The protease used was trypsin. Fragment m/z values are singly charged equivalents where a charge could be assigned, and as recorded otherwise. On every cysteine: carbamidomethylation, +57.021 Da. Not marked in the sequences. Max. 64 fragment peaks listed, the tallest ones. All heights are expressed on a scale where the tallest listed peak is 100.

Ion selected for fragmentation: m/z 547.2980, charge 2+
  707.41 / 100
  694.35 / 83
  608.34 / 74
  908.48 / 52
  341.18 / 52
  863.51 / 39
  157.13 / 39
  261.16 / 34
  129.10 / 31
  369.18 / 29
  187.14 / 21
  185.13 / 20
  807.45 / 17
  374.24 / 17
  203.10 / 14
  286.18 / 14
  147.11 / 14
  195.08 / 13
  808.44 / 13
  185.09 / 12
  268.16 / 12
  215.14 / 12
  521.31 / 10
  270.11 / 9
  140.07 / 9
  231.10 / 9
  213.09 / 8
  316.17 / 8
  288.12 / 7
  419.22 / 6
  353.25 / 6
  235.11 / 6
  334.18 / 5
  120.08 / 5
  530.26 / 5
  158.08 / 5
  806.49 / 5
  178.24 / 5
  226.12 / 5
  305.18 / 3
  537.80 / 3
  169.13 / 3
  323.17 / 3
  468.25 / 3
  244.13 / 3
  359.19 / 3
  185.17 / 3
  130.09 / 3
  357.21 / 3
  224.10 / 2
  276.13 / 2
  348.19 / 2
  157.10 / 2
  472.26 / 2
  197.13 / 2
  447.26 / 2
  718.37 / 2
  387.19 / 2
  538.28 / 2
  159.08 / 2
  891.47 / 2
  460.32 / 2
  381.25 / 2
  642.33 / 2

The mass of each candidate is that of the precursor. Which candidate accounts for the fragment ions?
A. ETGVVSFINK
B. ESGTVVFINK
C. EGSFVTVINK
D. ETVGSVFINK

A
b and y ions matched: 11 for A, 4 for B, 3 for C and 8 for D.

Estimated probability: 99%
Peaks accounted for:
immonium F	120.08
y1-H2O	129.10
y1-NH3	130.09
y1	147.11
internal GV	157.10
internal TG	159.08
a2	203.10
b2-H2O	213.09
b2	231.10
internal SF	235.11
y2-NH3	244.13
y2	261.16
internal VVS-H2O	268.16
b3-H2O	270.11
internal VVS	286.18
b3	288.12
internal VSF-H2O	316.17
internal VSF	334.18
y3-NH3	357.21
a4	359.19
b4-H2O	369.18
y3	374.24
b4	387.19
internal VSFI	447.26
b5-H2O	468.25
y4	521.31
y5	608.34
y6	707.41
y7	806.49
y8	863.51